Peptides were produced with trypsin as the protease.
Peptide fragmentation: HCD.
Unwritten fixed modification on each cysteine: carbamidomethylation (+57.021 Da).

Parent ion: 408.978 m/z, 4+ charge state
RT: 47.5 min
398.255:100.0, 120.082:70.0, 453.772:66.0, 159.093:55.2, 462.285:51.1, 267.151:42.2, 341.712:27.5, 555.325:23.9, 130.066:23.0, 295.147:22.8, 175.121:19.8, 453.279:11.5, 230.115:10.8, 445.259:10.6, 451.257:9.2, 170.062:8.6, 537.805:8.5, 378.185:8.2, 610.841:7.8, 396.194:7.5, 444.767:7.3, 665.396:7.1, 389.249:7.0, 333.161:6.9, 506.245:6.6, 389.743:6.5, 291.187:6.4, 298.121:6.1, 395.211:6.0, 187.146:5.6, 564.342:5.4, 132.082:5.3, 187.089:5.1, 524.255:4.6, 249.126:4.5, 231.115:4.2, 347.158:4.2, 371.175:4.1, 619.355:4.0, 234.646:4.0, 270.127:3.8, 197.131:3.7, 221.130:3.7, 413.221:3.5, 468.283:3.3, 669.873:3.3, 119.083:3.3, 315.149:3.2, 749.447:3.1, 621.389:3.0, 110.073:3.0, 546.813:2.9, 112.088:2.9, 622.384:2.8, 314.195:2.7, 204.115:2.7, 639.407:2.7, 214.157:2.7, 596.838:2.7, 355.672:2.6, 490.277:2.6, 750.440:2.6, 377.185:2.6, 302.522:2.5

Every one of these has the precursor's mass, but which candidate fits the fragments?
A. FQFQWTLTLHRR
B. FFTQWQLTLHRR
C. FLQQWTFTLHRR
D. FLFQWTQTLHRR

FFTQWQLTLHRR, candidate B.

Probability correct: 99%
Identified fragments:
110.07,H immonium
112.09,R-NH3 immonium
120.08,F immonium
159.09,W immonium
175.12,y1
221.13,int FT-CO
230.12,int TQ
231.12,int FT-H2O
234.65,y3²⁺
249.13,int FT
267.15,a2
291.19,y4²⁺
295.15,b2
314.20,y2-NH3
315.15,int QW
341.71,y5²⁺
377.19,int FTQ
378.19,b3-H2O
389.25,y6-H2O²⁺
389.74,y6-NH3²⁺
396.19,b3
398.26,y6²⁺
451.26,y3-NH3
453.28,y7-H2O²⁺
453.77,y7-NH3²⁺
462.29,y7²⁺
468.28,y3
506.25,b4-H2O
524.26,b4
546.81,y8-NH3²⁺
555.33,y8²⁺
564.34,y4-NH3
610.84,y9-NH3²⁺
619.36,y9²⁺
665.40,y5-NH3
669.87,y10²⁺